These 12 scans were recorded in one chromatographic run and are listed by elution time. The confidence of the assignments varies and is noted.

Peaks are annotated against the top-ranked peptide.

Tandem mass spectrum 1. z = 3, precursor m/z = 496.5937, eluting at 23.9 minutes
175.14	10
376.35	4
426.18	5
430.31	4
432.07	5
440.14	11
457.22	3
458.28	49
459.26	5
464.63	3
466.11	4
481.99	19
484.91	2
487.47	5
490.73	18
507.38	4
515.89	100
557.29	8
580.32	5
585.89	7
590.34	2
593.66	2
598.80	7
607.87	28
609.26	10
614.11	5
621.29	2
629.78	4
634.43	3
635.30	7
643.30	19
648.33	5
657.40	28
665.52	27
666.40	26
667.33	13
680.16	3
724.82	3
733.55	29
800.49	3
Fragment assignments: y9++ = 515.89; b2 = 458.28; b9++ = 607.87; b10++ = 657.40; a4 = 643.30; prec-H2O+++ = 490.73; b6++ or b2-H2O = 440.14; y5 = 609.26; y1 = 175.14; b3 or b8++ = 557.29; b2 isotope = 459.26; y10++ = 580.32; a2 = 430.31; y8++ = 466.11
Ranked matches:
1. [+229.1629]-VEVNGEYATVR and a sodium ion in place of a proton (+21.982 Da), position not fixed by the fragments 0.90

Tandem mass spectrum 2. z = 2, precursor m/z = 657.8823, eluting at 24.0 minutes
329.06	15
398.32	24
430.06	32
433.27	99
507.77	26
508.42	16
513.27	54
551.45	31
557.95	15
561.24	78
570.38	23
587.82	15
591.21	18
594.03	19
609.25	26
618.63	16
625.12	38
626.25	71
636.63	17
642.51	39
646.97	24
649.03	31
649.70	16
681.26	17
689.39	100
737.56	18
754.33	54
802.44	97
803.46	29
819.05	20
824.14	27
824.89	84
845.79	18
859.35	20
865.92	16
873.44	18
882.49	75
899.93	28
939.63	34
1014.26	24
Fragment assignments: y4 = 689.39; y2 = 433.27; y5 = 802.44; y3 = 561.24; b8 = 882.49; b6 = 626.25; b7 = 754.33; b5 = 513.27; b9 = 939.63; y8++ = 551.45; prec-H2O++ = 649.03; y5 isotope = 803.46; b6-NH3 = 609.25; y6 = 873.44; b3 = 329.06
Ranked matches:
1. NVDLAIQQGK[+229.1629] 0.99
Modified residues: a TMT 6/10/11-plex tag on K10
Chemical formula: C54[13C]4H100N15[15N]O18
Share of listed intensity explained: 57%

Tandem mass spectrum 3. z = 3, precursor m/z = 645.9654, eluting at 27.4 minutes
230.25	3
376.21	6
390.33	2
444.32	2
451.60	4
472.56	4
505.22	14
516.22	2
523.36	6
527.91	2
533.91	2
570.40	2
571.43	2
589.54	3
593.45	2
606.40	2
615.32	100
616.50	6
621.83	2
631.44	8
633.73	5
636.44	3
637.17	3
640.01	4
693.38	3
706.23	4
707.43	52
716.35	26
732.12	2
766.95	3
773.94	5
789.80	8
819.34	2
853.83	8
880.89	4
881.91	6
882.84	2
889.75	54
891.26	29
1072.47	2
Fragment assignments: y8++ = 615.32; b10++ or b4 = 707.43; y10++ = 716.35; b2 = 505.22; b9++ = 631.44; y1 = 376.21; y2 = 523.36; y11++ = 773.94; y8-H2O++ = 606.40
Ranked matches:
1. [+229.1629]-C[+57.0215]DSDYYATGEFK[+229.1629] and a sodium ion in place of a proton (+21.982 Da), position not fixed by the fragments 0.90

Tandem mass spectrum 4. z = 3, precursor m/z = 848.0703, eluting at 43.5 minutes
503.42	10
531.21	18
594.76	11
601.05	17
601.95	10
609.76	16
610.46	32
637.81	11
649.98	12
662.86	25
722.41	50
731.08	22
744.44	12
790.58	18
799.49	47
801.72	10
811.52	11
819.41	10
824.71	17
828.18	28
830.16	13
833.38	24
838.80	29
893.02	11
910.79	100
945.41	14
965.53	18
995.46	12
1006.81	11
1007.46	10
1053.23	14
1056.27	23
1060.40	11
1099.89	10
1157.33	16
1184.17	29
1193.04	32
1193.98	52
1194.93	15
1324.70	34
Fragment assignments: no assignments
Ranked matches: no confident match

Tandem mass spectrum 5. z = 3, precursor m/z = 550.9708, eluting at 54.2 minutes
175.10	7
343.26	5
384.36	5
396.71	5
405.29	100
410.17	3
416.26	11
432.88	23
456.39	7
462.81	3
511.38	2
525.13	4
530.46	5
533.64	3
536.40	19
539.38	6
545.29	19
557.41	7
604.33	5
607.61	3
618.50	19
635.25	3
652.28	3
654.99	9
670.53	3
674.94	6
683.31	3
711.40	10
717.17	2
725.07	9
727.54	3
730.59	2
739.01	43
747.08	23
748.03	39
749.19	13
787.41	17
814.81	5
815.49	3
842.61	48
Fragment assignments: b12++ = 739.01; b6++ = 432.88; b10++ = 618.50; y4 = 545.29; y7 = 787.41; y3 = 416.26; y12++ = 654.99; b3 = 557.41; b2 = 456.39; y1 = 175.10; b11++ = 674.94; b1 = 343.26; b4 = 670.53; b5 = 727.54; y8++ = 462.81
Ranked matches:
1. [+229.1629]-LLTIGDANGEIQR and a sodium ion in place of a proton (+21.982 Da), position not fixed by the fragments 0.40

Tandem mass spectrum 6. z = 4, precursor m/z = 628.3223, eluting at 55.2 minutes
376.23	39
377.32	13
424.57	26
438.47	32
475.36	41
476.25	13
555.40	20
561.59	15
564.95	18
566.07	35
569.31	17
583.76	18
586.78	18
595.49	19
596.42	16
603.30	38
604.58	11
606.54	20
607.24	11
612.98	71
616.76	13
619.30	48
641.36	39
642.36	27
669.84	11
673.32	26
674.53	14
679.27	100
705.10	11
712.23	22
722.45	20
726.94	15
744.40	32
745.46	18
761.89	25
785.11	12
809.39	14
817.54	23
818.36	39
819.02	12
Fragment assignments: no assignments
Ranked matches: unassigned

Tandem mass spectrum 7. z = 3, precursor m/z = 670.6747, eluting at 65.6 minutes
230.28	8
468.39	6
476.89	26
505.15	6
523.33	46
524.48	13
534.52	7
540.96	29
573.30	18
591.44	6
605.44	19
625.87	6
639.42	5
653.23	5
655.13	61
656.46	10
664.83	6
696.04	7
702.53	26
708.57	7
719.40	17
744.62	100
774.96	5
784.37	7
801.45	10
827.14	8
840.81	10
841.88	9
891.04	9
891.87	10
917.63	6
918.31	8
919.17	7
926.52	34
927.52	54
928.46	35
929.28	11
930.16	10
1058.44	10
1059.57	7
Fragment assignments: b10++ = 744.62; y8++ = 655.13; y2 = 523.33; y5++ = 476.89; b4 = 702.53; b3 = 573.30; y9++ = 719.40; y2 isotope = 524.48; y11++ = 840.81; b7 = 1058.44; y6++ = 534.52; b7 isotope = 1059.57; prec-H2O+++ = 664.83; y10-H2O++ = 774.96
Ranked matches:
1. [+229.1629]-TLEELQDEYDFK[+229.1629] + a sodium ion in place of a proton (+21.982 Da) (site open) 0.90

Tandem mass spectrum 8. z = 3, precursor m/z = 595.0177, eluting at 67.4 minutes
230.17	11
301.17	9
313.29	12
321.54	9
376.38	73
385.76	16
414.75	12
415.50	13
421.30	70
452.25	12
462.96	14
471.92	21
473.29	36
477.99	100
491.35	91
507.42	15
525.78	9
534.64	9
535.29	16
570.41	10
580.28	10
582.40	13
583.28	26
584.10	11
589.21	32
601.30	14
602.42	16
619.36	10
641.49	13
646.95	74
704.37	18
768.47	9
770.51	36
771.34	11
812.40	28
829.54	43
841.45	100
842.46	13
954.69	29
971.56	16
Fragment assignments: b6 = 841.45; b7++ = 477.99; y2 = 491.35; b10++ = 646.95; y1 = 376.38; b6++ = 421.30; y5 = 829.54; b5 = 770.51; prec-H2O+++ = 589.21; b7 = 954.69; y6++ = 471.92; b11++ = 704.37; y3-NH3 = 602.42; y7++ = 507.42; y6-H2O++ = 462.96; b6 isotope = 842.46; b4 = 641.49; y5++ = 415.50; b5 isotope = 771.34; y3 = 619.36; b3 = 570.41
Ranked matches:
1. [+229.1629]-VQIAEAIN[-17.0265]LQDK[+229.1629] 0.60
2. [+229.1629]-VQIAEAINLQ[-17.0265]DK[+229.1629] 0.10
Positional isomers that this scan does not fully resolve.

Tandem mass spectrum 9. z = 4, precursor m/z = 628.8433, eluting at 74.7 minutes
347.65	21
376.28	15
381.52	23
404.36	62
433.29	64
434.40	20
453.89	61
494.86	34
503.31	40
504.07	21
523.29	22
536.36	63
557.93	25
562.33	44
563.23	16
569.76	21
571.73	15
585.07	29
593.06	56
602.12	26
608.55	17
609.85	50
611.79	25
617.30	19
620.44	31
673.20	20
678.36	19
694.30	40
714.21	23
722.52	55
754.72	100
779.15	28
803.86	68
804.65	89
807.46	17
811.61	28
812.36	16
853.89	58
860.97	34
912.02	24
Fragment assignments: y11++ = 754.72; y12++ = 803.86; y2 = 433.29; y13++ = 853.89; y9++ = 593.06; y3 = 562.33; b5 = 694.30; b9++ = 585.07; b3 = 523.29; y2 isotope = 434.40; y10++ = 673.20; b6 = 807.46; y3 isotope = 563.23; y1 = 376.28
Ranked matches:
1. [+229.1629]-VPPNGLVVYC[+57.0215]GTIVTEEGK[+229.1629], carrying a sodium ion in place of a proton (+21.982 Da) at an undetermined site 0.90

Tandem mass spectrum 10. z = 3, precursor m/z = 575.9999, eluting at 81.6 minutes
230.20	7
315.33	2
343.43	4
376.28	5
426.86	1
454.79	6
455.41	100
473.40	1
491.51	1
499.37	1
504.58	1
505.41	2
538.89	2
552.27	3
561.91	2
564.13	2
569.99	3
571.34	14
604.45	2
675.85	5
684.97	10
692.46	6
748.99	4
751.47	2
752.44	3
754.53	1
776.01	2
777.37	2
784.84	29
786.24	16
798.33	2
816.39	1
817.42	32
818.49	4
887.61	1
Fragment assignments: no assignments
Ranked matches: not identified

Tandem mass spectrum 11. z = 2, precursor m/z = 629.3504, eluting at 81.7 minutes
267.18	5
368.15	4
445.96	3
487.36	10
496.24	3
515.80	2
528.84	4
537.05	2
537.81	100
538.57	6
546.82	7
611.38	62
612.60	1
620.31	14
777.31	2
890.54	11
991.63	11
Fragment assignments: prec-H2O++ = 620.31; b7 = 991.63; b6 = 890.54; y2 = 267.18; y3 = 368.15; b5 = 777.31
Ranked matches:
1. [+229.1629]-AVFTEITTF 0.85
Modified residues: a TMT 6/10/11-plex tag on the N-terminus
Chemical formula: C57[13C]4H93N10[15N]O17
Share of listed intensity explained: 19%

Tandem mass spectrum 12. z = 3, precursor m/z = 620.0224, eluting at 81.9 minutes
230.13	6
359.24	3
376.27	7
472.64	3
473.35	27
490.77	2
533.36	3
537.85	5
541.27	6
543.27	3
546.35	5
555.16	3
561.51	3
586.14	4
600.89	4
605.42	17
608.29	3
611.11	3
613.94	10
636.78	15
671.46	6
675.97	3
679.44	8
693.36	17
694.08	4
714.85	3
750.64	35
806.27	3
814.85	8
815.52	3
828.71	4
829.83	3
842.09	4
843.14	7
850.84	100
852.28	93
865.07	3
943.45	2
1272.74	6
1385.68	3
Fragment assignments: no assignments
Ranked matches: none found

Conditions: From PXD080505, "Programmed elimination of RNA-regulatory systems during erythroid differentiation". Species listed for the study: Homo sapiens and Mus musculus. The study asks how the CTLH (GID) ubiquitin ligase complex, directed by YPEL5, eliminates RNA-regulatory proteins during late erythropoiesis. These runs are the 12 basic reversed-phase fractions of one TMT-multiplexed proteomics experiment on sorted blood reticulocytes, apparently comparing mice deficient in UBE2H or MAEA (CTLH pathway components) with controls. Sorted reticulocytes lysed in urea, reduced/alkylated, chloroform-methanol precipitated, Trypsin/LysC digested, TMT labeled, pooled, basic pH reversed-phase fractionated (12 fractions), nanoLC on Accucore C18, Orbitrap Lumos/Ascend with FAIMS in SPS-MS3 mode. Sample conditions: material: sorted blood reticulocytes; method: TMT multiplexed, SPS-MS3 with FAIMS; fraction: BPRP fraction 09. enzyme=trypsin. The data were collected using CID fragmentation. Fragment masses are of low resolution, good to about 0.5 m/z.